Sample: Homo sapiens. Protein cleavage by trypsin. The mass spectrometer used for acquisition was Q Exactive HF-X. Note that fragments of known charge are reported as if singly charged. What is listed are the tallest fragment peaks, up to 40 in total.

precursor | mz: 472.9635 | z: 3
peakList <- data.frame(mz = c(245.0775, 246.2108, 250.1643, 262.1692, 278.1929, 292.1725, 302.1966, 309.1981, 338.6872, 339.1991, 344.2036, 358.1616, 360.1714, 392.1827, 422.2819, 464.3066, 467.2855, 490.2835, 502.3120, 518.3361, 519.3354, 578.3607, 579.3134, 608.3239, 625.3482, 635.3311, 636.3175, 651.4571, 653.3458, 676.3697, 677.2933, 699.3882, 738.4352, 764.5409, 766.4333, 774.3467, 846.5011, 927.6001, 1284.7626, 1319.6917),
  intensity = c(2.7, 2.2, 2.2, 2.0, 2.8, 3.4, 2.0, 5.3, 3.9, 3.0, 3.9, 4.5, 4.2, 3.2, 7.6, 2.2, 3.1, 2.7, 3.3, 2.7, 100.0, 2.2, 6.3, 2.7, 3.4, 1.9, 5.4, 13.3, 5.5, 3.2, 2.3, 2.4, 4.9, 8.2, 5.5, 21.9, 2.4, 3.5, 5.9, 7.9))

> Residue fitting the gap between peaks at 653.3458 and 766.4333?
The distance between the peaks is 113.0875, which fits the residue mass of leucine or isoleucine (L/I), 113.0841.

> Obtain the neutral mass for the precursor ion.
Using (m/z − 1.00728) × 3, the mass is 1415.869 Da.

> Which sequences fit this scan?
{"K(+4)EDLYLK(+4)PIQR(+6)": "99%"}

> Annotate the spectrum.
245.0775 -> int(ED), 246.2108 -> int(LK(+4)), 262.1692 -> b2, 292.1725 -> y2-NH3, 309.1981 -> y2, 339.1991 -> int(PIQ), 358.1616 -> int(EDL), 360.1714 -> b3-NH3, 392.1827 -> int(DLY), 422.2819 -> y3, 464.3066 -> y7²⁺, 467.2855 -> precursor-NH3³⁺, 490.2835 -> b4, 502.3120 -> y4-NH3, 519.3354 -> y4, 578.3607 -> y9²⁺, 625.3482 -> a5, 635.3311 -> b5-H2O, 636.3175 -> b5-NH3, 651.4571 -> y5, 653.3458 -> b5, 738.4352 -> a6, 764.5409 -> y6, 766.4333 -> b6, 927.6001 -> y7, 1284.7626 -> y10

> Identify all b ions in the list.
b2, b4, b5 and b6.